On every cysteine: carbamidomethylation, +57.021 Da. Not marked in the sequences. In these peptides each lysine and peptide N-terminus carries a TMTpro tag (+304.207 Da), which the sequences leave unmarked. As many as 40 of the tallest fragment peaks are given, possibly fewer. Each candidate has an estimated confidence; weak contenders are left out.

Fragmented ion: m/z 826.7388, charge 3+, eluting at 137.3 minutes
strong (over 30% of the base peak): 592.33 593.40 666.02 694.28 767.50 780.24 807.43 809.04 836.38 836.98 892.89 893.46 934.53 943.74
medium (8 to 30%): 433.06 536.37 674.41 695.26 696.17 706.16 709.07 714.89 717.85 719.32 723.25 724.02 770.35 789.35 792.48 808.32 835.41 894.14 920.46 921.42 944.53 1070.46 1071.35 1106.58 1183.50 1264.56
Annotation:
m/z 592.33: b7^2
m/z 593.40: y4
m/z 666.02: b8^2
m/z 694.28: y5
m/z 695.26: y5 isotope
m/z 723.25: b9^2
m/z 780.24: b10^2
m/z 789.35: y6-H2O
m/z 807.43: y6
m/z 808.32: y6 isotope
m/z 836.38: b11^2 or b4-H2O
m/z 892.89: y14^2 or b12^2
m/z 920.46: y7
m/z 921.42: y7 isotope
m/z 934.53: b13-H2O^2
m/z 943.74: b13^2
m/z 1070.46: b6
m/z 1071.35: b6 isotope
m/z 1183.50: b7
Candidate peptides:
- FQNCTDLFDLILTCEER	very likely, 90%
Elemental formula: C101[13C]7H169N25[15N]2O35S2
Bonds covered: 8 of 16
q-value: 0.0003
Protein's organism: Mus musculus
Order not shown by the fragments: F1-D6, C14-R17

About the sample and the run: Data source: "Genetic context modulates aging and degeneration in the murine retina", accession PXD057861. Material from Mus musculus was analysed. The digest was prepared with trypsin. Instrument: Orbitrap Eclipse; fragmentation: CID. Fragment masses are of low resolution, good to about 0.5 m/z.